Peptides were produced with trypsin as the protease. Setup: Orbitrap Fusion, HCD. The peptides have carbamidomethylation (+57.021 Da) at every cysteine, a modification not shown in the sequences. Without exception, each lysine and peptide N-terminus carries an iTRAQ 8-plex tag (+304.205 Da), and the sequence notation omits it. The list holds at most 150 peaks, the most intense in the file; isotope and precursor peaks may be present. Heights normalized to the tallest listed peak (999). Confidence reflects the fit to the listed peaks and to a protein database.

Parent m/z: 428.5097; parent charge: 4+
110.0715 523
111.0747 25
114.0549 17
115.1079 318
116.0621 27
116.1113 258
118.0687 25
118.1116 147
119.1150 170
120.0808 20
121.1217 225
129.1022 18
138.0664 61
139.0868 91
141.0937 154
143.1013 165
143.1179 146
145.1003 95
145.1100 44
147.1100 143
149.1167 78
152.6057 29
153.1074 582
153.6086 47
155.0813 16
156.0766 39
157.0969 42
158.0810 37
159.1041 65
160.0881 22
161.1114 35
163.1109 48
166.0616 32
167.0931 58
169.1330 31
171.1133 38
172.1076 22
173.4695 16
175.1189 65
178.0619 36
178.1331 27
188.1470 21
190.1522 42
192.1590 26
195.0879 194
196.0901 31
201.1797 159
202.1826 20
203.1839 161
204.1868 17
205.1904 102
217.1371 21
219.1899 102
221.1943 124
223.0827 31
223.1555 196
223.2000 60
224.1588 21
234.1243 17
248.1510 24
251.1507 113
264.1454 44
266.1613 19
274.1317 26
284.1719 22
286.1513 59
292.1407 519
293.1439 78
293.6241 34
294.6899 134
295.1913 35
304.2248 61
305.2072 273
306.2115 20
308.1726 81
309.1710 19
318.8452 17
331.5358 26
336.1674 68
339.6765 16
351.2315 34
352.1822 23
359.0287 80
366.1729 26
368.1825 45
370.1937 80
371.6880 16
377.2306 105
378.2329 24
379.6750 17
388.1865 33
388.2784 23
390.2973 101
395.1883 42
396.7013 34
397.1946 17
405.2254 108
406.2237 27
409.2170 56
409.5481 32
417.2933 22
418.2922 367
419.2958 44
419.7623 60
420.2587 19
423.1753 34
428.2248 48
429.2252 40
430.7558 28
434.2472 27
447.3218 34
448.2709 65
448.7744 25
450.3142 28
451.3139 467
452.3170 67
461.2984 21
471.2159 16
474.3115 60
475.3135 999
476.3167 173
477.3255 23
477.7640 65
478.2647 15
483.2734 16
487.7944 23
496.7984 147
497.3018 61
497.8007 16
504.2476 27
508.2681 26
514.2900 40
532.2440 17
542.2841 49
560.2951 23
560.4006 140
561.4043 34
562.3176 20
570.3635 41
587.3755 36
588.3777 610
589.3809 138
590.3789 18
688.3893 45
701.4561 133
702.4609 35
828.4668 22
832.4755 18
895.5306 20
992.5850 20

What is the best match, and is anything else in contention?
IGIMPGHIHK - very high

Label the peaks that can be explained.
imm H = 110.0715; imm H isotope = 111.0747; tag reporter = 115.1079; tag reporter = 116.1113; tag reporter = 118.1116; tag reporter = 119.1150; tag reporter = 121.1217; internal-PGH = 292.1407; internal-PGH isotope = 293.1439; y2^2 = 294.6899; y2^2 isotope = 295.1913; y6^3 = 331.5358; y3^2 = 351.2315; a1 = 390.2973; b1 = 418.2922; b1 isotope = 419.2958; y4^2 = 419.7623; internal-MPGH = 423.1753; a2 = 447.3218; y5^2 = 448.2709; y5^2 isotope = 448.7744; y1 = 451.3139; y1 isotope = 452.3170; b2 = 475.3135; b2 isotope = 476.3167; y6^2 = 496.7984; y6^2 isotope = 497.3018; y6^2 2nd isotope = 497.8007; a3 = 560.4006; a3 isotope = 561.4043; y7^2 = 562.3176; y2-H2O = 570.3635; y2 = 588.3777; y2 isotope = 589.3809; y2 2nd isotope = 590.3789; y3 = 701.4561; y3 isotope = 702.4609; y5 = 895.5306; y6 = 992.5850

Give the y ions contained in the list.
y1, y2, y3, y4, y5, y6 and y7.

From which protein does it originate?
Succinate--CoA ligase [ADP/GDP-forming] subunit alpha, mitochondrial (SUCLG1, O19069), residues 183 to 192.

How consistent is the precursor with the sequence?
The calculated m/z is 428.5129, so the error is -7.4 ppm.

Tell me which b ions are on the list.
b1 and b2.